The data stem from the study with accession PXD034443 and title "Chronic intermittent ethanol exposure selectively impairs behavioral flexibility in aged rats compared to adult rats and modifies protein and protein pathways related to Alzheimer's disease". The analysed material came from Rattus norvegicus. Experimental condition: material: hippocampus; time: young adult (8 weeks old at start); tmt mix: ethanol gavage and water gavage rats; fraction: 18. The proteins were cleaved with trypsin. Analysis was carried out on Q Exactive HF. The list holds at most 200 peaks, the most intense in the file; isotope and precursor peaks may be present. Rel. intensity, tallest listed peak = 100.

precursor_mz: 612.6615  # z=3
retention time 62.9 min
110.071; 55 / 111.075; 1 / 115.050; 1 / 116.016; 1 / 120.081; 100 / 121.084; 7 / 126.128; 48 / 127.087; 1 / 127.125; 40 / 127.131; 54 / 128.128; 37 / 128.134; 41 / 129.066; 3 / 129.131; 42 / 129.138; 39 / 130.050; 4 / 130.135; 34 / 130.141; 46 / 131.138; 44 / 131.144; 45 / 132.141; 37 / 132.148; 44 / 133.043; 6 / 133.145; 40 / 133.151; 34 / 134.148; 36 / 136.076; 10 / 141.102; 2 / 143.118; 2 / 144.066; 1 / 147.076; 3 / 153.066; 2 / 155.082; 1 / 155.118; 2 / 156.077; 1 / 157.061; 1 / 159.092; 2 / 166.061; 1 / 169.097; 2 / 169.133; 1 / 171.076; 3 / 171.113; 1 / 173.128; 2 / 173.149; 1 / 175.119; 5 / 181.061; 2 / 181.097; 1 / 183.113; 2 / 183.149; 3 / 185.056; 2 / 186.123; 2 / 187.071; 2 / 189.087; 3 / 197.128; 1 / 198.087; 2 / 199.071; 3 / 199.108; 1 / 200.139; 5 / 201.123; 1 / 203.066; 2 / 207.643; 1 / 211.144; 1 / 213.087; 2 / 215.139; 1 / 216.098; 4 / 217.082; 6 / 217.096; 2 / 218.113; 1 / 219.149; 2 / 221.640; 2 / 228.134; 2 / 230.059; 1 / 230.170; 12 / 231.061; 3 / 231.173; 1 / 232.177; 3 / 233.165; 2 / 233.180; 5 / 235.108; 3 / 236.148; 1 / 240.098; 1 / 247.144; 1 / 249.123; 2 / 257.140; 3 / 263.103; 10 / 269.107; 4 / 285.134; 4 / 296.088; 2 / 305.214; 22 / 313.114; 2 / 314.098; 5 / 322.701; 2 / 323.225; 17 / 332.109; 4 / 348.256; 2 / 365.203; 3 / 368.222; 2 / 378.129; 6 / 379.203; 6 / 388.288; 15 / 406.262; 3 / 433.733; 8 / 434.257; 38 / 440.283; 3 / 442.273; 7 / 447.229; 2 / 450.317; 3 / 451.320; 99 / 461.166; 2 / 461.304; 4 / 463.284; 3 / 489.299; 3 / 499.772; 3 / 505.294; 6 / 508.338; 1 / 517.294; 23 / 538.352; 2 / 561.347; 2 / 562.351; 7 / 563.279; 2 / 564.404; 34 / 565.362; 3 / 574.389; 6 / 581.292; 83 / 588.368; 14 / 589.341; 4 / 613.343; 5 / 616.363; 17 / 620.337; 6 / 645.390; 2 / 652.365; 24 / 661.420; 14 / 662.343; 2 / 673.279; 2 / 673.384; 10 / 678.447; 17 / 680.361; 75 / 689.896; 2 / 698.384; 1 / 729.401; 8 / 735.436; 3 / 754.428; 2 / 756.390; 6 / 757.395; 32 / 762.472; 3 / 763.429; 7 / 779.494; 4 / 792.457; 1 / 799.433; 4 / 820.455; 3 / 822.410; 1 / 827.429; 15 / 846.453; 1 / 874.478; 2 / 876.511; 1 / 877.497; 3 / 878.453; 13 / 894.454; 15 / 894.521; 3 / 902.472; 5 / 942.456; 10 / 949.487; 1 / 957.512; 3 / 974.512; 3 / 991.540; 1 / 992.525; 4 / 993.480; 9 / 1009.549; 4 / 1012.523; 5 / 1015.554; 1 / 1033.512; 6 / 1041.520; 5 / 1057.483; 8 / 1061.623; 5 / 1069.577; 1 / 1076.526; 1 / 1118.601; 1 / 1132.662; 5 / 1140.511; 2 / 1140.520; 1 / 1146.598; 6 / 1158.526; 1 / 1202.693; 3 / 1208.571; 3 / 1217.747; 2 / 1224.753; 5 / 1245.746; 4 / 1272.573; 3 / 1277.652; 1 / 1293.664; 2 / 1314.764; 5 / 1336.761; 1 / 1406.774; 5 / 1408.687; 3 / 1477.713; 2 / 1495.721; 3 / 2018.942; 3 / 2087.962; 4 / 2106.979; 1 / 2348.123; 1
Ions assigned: 120.081: imm(F), 121.084: imm(F) iso1, 126.128: reporter ion, 127.125: reporter ion, 127.131: reporter ion, 128.128: reporter ion, 128.134: reporter ion, 129.131: reporter ion, 129.138: reporter ion, 130.135: reporter ion, 130.141: reporter ion, 131.138: reporter ion, 131.144: reporter ion, 132.141: reporter ion, 132.148: reporter ion, 133.145: reporter ion, 133.151: reporter ion, 134.148: reporter ion, 189.087: int. DT-CO, 198.087: int. TN-H2O, 199.071: int. DT-H2O, 200.139: int. NL-CO, 203.066: int. DD-CO, 216.098: int. TN, 217.082: int. DT, 219.149: int. VF-CO, 228.134: int. NL, 231.061: int. DD, 235.108: int. FD-CO, 247.144: int. VF, 263.103: int. FD, 305.214: whole tag, 314.098: int. DDT-H2O, 332.109: int. DDT, 378.129: int. FDD, 406.262: a1+, 434.257: b1+, 451.320: y1+, 517.294: b2-CH4SO+, 563.279: b2-H2O+, 564.404: y2+, 581.292: b2+, 616.363: b3-CH4SO+, 652.365: a3+, 661.420: y3-NH3+, 678.447: y3+, 680.361: b3+, 762.472: y4-NH3+, 763.429: b4-CH4SO+, 779.494: y4+, 799.433: a4+, 827.429: b4+, 876.511: y5-H2O+, 877.497: y5-NH3+, 878.453: b5-CH4SO+, 894.521: y5+, 942.456: b5+, 991.540: y6-H2O+, 992.525: y6-NH3+, 993.480: b6-CH4SO+, 1009.549: y6+, 1057.483: b6+, 1140.520: b7-H2O+, 1158.526: b7+, 1208.571: b8-CH4SO+, 1272.573: b8+
ID: (+304.21)-EM(+15.99)VFDDTNLK(+304.21)
Est. probability: 99%
Alternatives: none
Calculated mass: 1834.9632 Da
Precursor mass error: -0.3 ppm
Matched intensity: 73%
Bond coverage: 9 of 9
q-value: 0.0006
From protein: Tyrosine-protein phosphatase non-receptor type 1 (Ptpn1, P20417)
Residues: 132-141
Precursor neutral mass: 1834.963 Da